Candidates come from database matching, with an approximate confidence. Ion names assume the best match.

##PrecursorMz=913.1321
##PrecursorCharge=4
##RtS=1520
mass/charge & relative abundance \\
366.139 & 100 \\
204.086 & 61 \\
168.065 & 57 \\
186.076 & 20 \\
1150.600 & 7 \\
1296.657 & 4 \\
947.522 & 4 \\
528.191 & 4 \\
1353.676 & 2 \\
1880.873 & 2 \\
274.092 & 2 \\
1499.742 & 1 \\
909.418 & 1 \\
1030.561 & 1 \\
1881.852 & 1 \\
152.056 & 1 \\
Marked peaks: -
Proposed peptides: no reliable match

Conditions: Digest: trypsin. Fragmentation technique: HCD.